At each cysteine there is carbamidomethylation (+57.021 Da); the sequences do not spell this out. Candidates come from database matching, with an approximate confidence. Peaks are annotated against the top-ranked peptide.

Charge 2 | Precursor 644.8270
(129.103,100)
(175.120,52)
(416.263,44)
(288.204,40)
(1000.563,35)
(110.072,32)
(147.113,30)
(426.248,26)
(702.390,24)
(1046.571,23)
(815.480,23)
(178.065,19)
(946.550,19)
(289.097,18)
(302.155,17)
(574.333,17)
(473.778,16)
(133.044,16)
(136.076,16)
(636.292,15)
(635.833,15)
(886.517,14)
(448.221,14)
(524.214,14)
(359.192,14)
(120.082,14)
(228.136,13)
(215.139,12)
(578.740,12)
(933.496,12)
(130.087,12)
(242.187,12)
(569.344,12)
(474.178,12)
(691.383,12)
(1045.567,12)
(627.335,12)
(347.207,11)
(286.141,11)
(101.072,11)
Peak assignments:
- 175.120: y1 +R
- 347.207: y3 +TA
- 574.333: y5 +QV
- 702.390: y6 +Q
- 815.480: y7 +L
- 886.517: y8 +A
- 1000.563: y9 +N
- 289.097: b2 +CQ
- 474.178: b4 +NA
- 133.044: a1
- 635.833: precursor-H2O 2+
- 101.072: Imm-Q
Top candidate: CQNALQQVTAR, 99%
PTMs: only the fixed ones; Molecular formula: C51H89N19O18S; Calculated monoisotopic mass: 1287.6354 Da; Protein match: Glutamine--fructose-6-phosphate aminotransferase [isomerizing] 2 (GFPT2, O94808); Taxon: Homo sapiens; Measured neutral mass: 1287.639 Da; Order not shown by the fragments: C1-Q2, Q7-V8, T9-A10

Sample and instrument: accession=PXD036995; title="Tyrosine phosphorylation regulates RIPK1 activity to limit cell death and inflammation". Organism of origin: Homo sapiens. Proteolysis was carried out with trypsin. Fragmentation: HCD; instrument: Orbitrap Fusion.